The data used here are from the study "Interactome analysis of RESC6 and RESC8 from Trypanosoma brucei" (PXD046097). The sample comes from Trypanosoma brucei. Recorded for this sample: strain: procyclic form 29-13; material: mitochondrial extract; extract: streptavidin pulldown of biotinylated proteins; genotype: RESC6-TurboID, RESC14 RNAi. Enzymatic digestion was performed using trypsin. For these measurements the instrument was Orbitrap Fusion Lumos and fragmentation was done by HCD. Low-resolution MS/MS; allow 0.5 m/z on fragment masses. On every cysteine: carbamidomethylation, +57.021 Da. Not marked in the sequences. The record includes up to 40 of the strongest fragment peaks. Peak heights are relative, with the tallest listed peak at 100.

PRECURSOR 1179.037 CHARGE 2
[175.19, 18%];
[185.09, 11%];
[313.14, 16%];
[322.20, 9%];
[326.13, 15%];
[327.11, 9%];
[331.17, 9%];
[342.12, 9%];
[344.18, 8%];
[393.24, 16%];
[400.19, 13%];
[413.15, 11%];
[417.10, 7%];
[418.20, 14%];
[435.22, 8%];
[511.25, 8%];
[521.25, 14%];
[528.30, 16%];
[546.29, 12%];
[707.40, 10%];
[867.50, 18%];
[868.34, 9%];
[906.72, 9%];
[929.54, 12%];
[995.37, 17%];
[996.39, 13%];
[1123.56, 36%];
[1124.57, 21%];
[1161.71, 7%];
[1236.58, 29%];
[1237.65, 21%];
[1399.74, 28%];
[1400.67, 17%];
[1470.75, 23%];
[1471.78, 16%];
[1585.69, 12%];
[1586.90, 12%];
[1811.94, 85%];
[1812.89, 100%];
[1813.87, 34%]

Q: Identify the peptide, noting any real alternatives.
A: TTQSQPEDAYLQQCWQAFR (confidence 0.99)

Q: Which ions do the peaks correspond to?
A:
322.20	y2
393.24	y3
521.25	y4
707.40	y5
867.50	y6
995.37	y7
1123.56	y8
1236.58	y9
1399.74	y10
1470.75	y11
1585.69	y12
1811.94	y14
906.72	y14 2+
331.17	b3
418.20	b4
546.29	b5
185.09	b2-H2O
313.14	b3-H2O
400.19	b4-H2O
528.30	b5-H2O
175.19	y1 or a2
868.34	y6 M+1
996.39	y7 M+1
1124.57	y8 M+1
1237.65	y9 M+1
1400.67	y10 M+1
1471.78	y11 M+1
1812.89	y14 M+1

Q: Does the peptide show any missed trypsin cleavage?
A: Count: 0.

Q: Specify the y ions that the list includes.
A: y2, y3, y4, y5, y6, y7, y8, y9, y10, y11, y12 and y14.

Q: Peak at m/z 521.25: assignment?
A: The ion y4 accounts for m/z 521.25: the last 4 residues (QAFR), charge 1+.

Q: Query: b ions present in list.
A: b3, b4 and b5.